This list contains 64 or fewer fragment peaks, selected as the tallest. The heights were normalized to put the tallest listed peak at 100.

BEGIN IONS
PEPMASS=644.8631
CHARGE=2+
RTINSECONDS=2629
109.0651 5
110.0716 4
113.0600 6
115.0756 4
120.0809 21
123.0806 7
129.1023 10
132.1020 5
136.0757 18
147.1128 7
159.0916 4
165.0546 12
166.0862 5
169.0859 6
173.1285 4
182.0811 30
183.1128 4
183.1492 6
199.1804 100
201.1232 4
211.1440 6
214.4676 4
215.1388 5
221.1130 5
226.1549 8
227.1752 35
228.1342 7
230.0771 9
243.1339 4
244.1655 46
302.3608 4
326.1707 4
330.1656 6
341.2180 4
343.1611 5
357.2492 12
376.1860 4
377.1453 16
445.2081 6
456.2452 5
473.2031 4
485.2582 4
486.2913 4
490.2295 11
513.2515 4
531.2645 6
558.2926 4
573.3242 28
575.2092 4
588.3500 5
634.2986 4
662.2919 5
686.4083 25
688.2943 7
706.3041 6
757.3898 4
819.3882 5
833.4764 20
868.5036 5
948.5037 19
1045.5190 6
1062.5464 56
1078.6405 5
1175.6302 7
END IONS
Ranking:
- LLNDFISELPK (99%)
Calculated mass: 1287.7075 Da; Precursor error: +3.3 ppm; Bonds covered: 10 of 10; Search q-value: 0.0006; Precursor neutral mass: 1287.712 Da; Residues whose order the peaks leave open: none
Fragment assignments: y1 (147.1128), y2 (244.1655), y3 (357.2492), y4 (486.2913), y5 (573.3242), y6 (686.4083), y7 (833.4764), y8 (948.5037), y9 (1062.5464), y10 (1175.6302), b2 (227.1752), b3 (341.2180), b4 (456.2452), y1-H2O (129.1023), y2-H2O (226.1549), y9-NH3 (1045.5190), a2 (199.1804), int. IS-CO (173.1285), int. IS-H2O (183.1128), int. LP-CO (183.1492), int. IS (201.1232), int. LP (211.1440), int. EL-CO (215.1388), int. LN (228.1342), int. ND (230.0771), int. EL (243.1339), int. ISE (330.1656), int. LND (343.1611), int. DFI (376.1860), int. NDF (377.1453), int. LNDF (490.2295), immonium F (120.0809)

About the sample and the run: Derived from Legionella pneumophila. Digestion was done with trypsin. Peptides were fragmented with HCD and the spectra were recorded on Q Exactive.